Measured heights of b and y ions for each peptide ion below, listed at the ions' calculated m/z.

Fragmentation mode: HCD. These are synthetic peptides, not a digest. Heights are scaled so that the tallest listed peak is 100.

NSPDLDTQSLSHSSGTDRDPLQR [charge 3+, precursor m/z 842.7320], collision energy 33
175.119 (12) y1; 202.082 (8) b2; 299.135 (1) b3
392.725 (5) y6^2; 414.162 (2) b4; 513.314 (100) y4
527.246 (1) b5; 572.789 (3) y10^2; 616.305 (7) y11^2
628.341 (3) y5; 684.834 (7) y12^2; 728.350 (17) y13^2
784.442 (7) y6; 784.892 (10) y14^2; 814.363 (1) b16^2
828.408 (28) y15^2; 892.438 (30) y16^2; 942.962 (11) y17^2
1000.475 (12) y18^2; 1057.017 (6) y19^2; 1114.531 (4) y20^2
1163.057 (10) y21^2

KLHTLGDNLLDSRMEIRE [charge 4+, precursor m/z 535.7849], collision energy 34
148.060 (54) y1; 240.650 (3) b4^2; 242.186 (5) b2
297.192 (3) b5^2; 325.703 (2) b6^2; 379.245 (7) b3
383.216 (6) b7^2; 417.246 (13) y3; 440.238 (10) b8^2
460.735 (100) y7^2; 480.293 (6) b4; 496.780 (4) b9^2
518.248 (56) y8^2; 532.284 (2) b14^3; 546.288 (5) y4
554.282 (1) y14^3; 574.790 (79) y9^2; 575.298 (78) b15^3
593.377 (2) b5; 610.835 (1) b11^2; 631.332 (25) y10^2
650.398 (2) b6; 671.346 (3) y17^3; 677.329 (3) y5
688.354 (72) y11^2; 745.867 (5) y12^2; 765.425 (6) b7
774.378 (27) y13^2; 830.920 (2) y14^2; 862.443 (6) b15^2
879.468 (8) b8; 881.444 (3) y15^2; 992.552 (2) b9

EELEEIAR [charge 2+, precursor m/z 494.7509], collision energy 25
175.119 (9) y1; 246.156 (52) y2; 259.092 (45) b2
309.166 (3) y5^2; 359.240 (46) y3; 365.708 (35) y6^2
372.177 (15) b3; 430.230 (1) y7^2; 488.283 (100) y4
501.219 (1) b4; 617.325 (94) y5; 630.262 (2) b5
730.409 (75) y6; 859.452 (4) y7

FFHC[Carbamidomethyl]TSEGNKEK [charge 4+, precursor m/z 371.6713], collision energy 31
147.113 (82) y1; 216.605 (17) b3^2; 276.155 (27) y2
288.161 (26) y5^2; 352.682 (15) y6^2; 396.198 (18) y7^2
397.180 (63) y10^3; 404.250 (32) y3; 432.203 (14) b3
446.203 (55) y11^3; 518.293 (15) y4; 526.737 (38) y9^2
575.315 (100) y5; 595.267 (42) y10^2; 704.357 (36) y6
791.389 (36) y7

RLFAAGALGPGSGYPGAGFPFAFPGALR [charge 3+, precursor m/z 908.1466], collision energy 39
175.119 (52) y1; 257.161 (6) y5^2; 288.203 (10) y2
344.200 (6) b7^2; 488.298 (8) b4; 513.314 (53) y5
616.357 (6) b6; 660.383 (20) y6; 687.394 (28) b7
731.420 (30) y7; 800.478 (26) b8; 857.499 (46) b9
878.488 (18) y8; 975.541 (100) y9; 1098.605 (7) b12
1122.609 (11) y10; 1155.627 (25) b13; 1179.631 (19) y11
1182.600 (7) b25^2; 1307.690 (11) y13; 1318.690 (26) b14
1404.742 (44) y14

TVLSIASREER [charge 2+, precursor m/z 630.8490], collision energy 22
175.119 (27) y1; 201.123 (8) b2; 304.162 (100) y2
314.207 (3) b3; 401.239 (4) b4; 530.791 (8) y9^2
747.374 (5) y6; 957.536 (68) b9; 1086.579 (16) b10